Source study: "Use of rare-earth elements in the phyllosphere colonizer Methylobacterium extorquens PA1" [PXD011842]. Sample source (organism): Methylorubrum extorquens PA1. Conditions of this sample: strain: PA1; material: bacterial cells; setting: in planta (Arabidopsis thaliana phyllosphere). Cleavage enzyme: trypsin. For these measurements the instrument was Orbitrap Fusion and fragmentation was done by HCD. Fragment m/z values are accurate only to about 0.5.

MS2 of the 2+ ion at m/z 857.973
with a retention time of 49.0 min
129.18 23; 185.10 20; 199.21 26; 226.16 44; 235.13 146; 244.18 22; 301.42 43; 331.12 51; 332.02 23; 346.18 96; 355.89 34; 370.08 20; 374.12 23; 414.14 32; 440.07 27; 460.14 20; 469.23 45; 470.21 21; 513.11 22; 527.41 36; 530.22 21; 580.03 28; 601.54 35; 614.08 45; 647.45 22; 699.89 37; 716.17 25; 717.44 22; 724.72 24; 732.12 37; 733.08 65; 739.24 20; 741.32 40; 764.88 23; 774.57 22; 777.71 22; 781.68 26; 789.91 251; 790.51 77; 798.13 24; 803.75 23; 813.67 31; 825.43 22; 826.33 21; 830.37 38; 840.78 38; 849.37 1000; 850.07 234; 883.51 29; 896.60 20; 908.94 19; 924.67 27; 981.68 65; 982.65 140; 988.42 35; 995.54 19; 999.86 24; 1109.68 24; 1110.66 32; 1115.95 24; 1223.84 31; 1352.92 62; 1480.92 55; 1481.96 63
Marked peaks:
129.18	y1-H2O
226.16	y2-H2O
235.13	b2
244.18	y2
301.42	y3
346.18	b3-H2O
717.44	b6-NH3
789.91	y14 2+
849.37	precursor-H2O 2+
981.68	y9
1109.68	y10
1480.92	y13
1481.96	y13 iso1
Interpretation: HPEELKPLVEELGPK
Reliability: near certain, 99%
PTMs: none
Molecular formula: C78H127N19O24
Calculated monoisotopic mass: 1713.9301 Da
Intensity explained: 50%
Cleavages seen: 6 of 14
Order not shown by the fragments: E3-L5, P7-L12, P14-K15